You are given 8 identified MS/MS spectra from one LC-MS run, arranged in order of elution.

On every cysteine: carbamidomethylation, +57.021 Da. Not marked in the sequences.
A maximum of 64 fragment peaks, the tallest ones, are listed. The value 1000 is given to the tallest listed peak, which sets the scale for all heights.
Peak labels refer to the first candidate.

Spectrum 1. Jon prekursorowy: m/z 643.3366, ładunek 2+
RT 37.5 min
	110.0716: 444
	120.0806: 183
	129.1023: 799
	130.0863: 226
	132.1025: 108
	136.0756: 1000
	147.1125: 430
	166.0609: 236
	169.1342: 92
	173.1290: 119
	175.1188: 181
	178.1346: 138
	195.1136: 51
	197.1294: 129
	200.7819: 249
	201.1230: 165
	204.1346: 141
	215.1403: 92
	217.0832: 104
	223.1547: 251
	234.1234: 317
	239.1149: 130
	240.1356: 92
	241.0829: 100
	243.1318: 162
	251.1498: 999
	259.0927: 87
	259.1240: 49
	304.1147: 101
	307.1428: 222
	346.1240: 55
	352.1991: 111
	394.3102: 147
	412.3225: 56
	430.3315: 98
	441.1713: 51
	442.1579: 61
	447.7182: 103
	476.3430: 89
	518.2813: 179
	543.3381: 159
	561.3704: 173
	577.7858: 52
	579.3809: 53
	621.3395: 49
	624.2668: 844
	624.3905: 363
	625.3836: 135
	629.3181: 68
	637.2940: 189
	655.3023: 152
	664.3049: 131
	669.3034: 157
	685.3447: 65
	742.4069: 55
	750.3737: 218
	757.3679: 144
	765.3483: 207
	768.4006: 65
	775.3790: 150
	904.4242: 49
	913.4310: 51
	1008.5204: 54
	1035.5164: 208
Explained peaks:
- y1 +L, 132.1025
- y4 +KEE, 518.2813
- y9, 1035.5164
- b2 +LH, 251.1498
- b3 +T, 352.1991
- b6 +SDT, 655.3023
- b10^2, 577.7858
- y2-H2O, 243.1318
- b6-H2O, 637.2940
- b7-H2O, 750.3737
- a2, 223.1547
- int. TSD, 304.1147
- int. HTSD, 441.1713
- H immonium, 110.0716
Putative peptide: LHTSDTLKEEL, secure, 99%

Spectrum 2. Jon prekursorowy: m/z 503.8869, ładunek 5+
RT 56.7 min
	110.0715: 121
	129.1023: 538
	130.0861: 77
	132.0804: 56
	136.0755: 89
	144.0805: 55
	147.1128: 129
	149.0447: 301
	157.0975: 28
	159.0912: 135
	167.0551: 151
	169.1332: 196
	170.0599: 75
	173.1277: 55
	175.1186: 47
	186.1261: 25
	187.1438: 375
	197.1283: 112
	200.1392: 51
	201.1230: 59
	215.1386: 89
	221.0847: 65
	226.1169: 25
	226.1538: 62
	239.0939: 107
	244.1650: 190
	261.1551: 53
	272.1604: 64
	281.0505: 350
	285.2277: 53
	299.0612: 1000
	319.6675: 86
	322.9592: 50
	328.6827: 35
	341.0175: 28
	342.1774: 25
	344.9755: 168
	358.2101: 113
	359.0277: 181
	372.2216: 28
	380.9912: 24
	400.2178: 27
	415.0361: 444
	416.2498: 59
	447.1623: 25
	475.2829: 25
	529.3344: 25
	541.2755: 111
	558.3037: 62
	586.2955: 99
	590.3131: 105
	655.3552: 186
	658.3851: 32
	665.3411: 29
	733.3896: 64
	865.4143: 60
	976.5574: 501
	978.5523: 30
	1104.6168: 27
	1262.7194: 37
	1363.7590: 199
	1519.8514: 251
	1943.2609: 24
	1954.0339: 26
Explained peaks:
- y1 +K, 147.1128
- y2 +P, 244.1650
- y4 +TA, 416.2498
- y5 +I, 529.3344
- y9, 976.5574
- y12 +SAK, 1262.7194
- y13 +T, 1363.7590
- y15 +GV, 1519.8514
- b5, 586.2955
- b6^2 +P, 342.1774
- y1-H2O, 129.1023
- y1-NH3, 130.0861
- y2-H2O, 226.1538
- b6-H2O, 665.3411
- a5, 558.3037
- int. TLG, 272.1604
- int. KDGV, 400.2178
- H immonium, 110.0715
- W immonium, 159.0912
Putative peptide: WKDGVPVTLGVTSAKPVNHITAPK, probable, 90%

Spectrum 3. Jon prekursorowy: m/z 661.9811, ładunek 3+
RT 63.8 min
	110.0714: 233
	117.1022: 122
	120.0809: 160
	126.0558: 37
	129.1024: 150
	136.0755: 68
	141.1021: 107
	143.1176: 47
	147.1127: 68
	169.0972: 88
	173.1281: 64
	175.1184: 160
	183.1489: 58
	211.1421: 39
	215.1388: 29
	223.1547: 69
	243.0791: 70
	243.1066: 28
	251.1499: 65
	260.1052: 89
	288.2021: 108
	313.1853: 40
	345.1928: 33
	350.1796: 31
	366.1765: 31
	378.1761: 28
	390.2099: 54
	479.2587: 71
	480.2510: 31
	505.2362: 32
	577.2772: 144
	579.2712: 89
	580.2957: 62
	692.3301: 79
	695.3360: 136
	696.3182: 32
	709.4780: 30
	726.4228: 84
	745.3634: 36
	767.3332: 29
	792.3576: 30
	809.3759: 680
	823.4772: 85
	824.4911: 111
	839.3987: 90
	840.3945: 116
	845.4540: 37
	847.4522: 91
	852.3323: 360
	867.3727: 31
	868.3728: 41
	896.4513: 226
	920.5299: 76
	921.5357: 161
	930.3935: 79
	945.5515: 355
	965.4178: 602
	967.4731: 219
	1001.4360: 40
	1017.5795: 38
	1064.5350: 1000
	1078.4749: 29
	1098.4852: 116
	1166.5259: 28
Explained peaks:
- y1 +R, 175.1184
- y2 +L, 288.2021
- y4 +CE, 577.2772
- y6 +CD, 852.3323
- y7 +I, 965.4178
- b2 +HI, 251.1499
- b3 +D, 366.1765
- b4 +I, 479.2587
- b6 +TD, 695.3360
- b7 +N, 809.3759
- y9-H2O^2, 579.2712
- b7-NH3, 792.3576
- a2, 223.1547
- H immonium, 110.0714
Putative peptide: HIDITDNPLICDCELR, secure, 99%

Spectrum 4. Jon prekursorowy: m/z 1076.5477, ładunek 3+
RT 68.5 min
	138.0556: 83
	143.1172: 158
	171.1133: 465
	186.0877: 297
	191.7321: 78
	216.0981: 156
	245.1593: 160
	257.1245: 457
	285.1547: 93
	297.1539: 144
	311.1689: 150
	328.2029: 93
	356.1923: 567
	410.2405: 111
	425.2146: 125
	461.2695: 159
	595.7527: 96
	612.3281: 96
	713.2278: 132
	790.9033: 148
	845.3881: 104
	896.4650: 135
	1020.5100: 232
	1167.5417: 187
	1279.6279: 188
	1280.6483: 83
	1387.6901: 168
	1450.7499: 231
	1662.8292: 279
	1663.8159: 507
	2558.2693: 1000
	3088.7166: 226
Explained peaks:
- y4, 461.2695
- y10, 1020.5100
- y11 +F, 1167.5417
- y12 +I, 1280.6483
- y14 +GL, 1450.7499
- y24, 2558.2693
- y24^2, 1279.6279
- b2 +VA, 171.1133
- b4 +GQ, 356.1923
- b16, 1662.8292
- y8-NH3, 845.3881
- a2, 143.1172
- int. GQ, 186.0877
- int. SQ, 216.0981
- int. AGQ, 257.1245
- int. GQV, 285.1547
Putative peptide: VAGQVSQPLTTAQFHPDGLIFGTGTQDSQVK, probable, 90%

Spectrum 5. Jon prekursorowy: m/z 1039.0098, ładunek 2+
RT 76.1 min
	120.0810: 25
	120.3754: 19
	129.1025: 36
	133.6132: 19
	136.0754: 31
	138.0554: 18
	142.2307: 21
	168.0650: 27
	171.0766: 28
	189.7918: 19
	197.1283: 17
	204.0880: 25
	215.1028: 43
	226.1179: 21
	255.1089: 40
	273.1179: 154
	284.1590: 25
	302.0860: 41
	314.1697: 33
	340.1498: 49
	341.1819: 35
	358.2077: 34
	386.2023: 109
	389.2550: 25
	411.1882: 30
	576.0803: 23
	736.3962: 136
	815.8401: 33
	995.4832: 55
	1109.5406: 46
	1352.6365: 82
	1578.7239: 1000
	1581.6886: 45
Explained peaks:
- y3 +TLR, 389.2550
- y6 +PSY, 736.3962
- y8 +MQ, 995.4832
- y9 +N, 1109.5406
- y11 +GW, 1352.6365
- y13 +PE, 1578.7239
- b3 +GSQ, 273.1179
- b4 +L, 386.2023
- b3-H2O, 255.1089
- a4, 358.2077
- int. QP, 226.1179
- Y immonium, 136.0754
Putative peptide: GSQLLPEGWNMQPSYTLR, probable, 90%

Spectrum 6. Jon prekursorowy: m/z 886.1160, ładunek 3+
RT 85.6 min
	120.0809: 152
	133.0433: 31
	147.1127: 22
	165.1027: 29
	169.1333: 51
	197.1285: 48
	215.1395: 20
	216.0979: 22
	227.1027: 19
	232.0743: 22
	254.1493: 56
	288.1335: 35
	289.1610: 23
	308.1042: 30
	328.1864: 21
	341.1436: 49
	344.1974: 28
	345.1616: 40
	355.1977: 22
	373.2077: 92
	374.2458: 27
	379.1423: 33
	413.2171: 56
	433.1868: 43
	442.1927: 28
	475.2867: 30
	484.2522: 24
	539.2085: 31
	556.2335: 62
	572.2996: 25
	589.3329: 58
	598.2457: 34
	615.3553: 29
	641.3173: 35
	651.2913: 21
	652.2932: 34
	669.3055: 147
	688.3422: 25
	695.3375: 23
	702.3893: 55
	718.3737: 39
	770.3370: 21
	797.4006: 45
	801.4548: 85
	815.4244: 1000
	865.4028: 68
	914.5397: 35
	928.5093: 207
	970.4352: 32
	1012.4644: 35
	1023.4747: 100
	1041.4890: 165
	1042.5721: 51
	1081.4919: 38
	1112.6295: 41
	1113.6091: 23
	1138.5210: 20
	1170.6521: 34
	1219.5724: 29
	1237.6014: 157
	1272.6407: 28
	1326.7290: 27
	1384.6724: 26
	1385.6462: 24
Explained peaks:
- y1 +K, 147.1127
- y3 +NI, 374.2458
- y4 +T, 475.2867
- y5 +N, 589.3329
- y6 +E, 718.3737
- y7 +P, 815.4244
- y8 +L, 928.5093
- y10 +AL, 1112.6295
- b4, 373.2077
- b10, 970.4352
- b11 +A, 1041.4890
- b12 +P, 1138.5210
- b13 +V, 1237.6014
- b14 +F, 1384.6724
- y5-NH3, 572.2996
- b3-H2O, 254.1493
- b4-H2O, 355.1977
- b7-H2O, 695.3375
- b11-H2O, 1023.4747
- int. PV-CO, 169.1333
- int. PV, 197.1285
- int. TL, 215.1395
- int. NT, 216.0979
- int. PE, 227.1027
- int. CA, 232.0743
- int. FC, 308.1042
- int. PDQ, 341.1436
- int. PVF, 344.1974
- int. CAL, 345.1616
- int. FCA, 379.1423
- int. TPDQ, 442.1927
- int. PENTN, 556.2335
- int. PDQGAE, 598.2457
- F immonium, 120.0809
- C(cam) immonium, 133.0433
Putative peptide: GTLTPDQGAEAPVFCALLPENTNIK, secure, 99%

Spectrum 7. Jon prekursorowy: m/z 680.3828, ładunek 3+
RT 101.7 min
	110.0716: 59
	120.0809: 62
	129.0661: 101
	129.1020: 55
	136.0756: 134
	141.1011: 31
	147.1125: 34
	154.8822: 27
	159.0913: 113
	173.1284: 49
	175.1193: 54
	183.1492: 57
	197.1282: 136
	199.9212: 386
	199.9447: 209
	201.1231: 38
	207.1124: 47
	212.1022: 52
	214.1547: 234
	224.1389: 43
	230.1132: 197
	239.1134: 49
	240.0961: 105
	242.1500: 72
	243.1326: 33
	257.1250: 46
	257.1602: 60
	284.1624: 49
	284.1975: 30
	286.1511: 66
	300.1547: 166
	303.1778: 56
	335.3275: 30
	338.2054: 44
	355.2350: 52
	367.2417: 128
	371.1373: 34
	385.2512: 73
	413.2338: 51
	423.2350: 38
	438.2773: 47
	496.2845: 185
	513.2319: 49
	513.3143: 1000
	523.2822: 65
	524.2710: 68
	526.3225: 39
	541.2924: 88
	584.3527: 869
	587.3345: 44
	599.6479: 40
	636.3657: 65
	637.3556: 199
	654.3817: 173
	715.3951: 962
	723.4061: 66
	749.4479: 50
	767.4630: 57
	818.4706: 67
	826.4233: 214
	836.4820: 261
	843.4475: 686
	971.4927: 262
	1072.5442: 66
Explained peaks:
- y2 +RQ, 303.1778
- y4 +PL, 513.3143
- y4^2, 257.1602
- y5 +A, 584.3527
- y6 +M, 715.3951
- y7 +Q, 843.4475
- y8 +Q, 971.4927
- y9 +T, 1072.5442
- b2 +QI, 242.1500
- b3 +I, 355.2350
- b5 +EG, 541.2924
- b6 +L, 654.3817
- b7 +L, 767.4630
- y1-H2O, 129.0661
- y2-NH3, 286.1511
- y4-NH3, 496.2845
- y5-NH3^2, 284.1624
- y7-NH3, 826.4233
- b2-H2O, 224.1389
- b3-NH3, 338.2054
- b5-H2O, 523.2822
- b5-NH3, 524.2710
- b6-H2O, 636.3657
- b6-NH3, 637.3556
- b7-H2O, 749.4479
- b8-H2O, 836.4820
- a2, 214.1547
- int. LS-CO, 173.1284
- int. LS, 201.1231
- int. TQ-H2O, 212.1022
- int. TQ, 230.1132
- int. IE, 243.1326
- int. QQ, 257.1250
- int. GLL, 284.1975
- int. IEG, 300.1547
Putative peptide: QIIEGLLSLTQQMAPLRQ, secure, 99%

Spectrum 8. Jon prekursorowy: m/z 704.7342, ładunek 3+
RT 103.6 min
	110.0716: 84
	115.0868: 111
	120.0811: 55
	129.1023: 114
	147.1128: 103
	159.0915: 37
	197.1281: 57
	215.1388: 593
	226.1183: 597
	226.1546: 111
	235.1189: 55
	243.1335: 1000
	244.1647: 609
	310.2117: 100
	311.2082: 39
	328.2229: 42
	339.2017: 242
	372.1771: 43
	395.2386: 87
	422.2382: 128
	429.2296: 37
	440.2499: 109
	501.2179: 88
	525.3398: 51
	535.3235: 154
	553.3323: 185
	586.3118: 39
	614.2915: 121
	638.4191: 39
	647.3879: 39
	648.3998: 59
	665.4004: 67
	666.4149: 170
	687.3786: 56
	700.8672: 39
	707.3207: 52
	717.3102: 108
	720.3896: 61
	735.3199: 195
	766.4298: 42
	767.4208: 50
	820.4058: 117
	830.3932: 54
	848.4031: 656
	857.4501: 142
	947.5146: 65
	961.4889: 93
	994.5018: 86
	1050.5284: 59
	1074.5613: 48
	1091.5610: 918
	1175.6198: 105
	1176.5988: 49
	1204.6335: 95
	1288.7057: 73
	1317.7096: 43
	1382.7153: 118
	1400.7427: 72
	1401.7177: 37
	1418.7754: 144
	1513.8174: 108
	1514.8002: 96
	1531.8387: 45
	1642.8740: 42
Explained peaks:
- y1 +K, 147.1128
- y2 +P, 244.1647
- y6, 720.3896
- y7 +H, 857.4501
- y7^2, 429.2296
- y8 +H, 994.5018
- y9 +P, 1091.5610
- y10 +I, 1204.6335
- y11 +L, 1317.7096
- y12 +T, 1418.7754
- y13 +I, 1531.8387
- y13^2, 766.4298
- b2 +IE, 243.1335
- y1-H2O, 129.1023
- y2-H2O, 226.1546
- y12-H2O, 1400.7427
- y14-NH3, 1642.8740
- a2, 215.1388
- a3, 328.2229
- int. PQ, 226.1183
- int. PH, 235.1189
- int. IPQ, 339.2017
- int. PHH, 372.1771
- int. PQIT, 440.2499
- int. PHHE, 501.2179
- int. PQITL, 553.3323
- int. PQITLI, 666.4149
- int. PHHESF, 735.3199
- H immonium, 110.0716
- F immonium, 120.0811
Putative peptide: IEIPQITLIPHHESFIPK, secure, 99%

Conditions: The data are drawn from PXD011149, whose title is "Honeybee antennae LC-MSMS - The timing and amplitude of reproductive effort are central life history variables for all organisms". Material from Apis mellifera was analysed. Digestion was done with trypsin. Analysis was carried out on Q Exactive.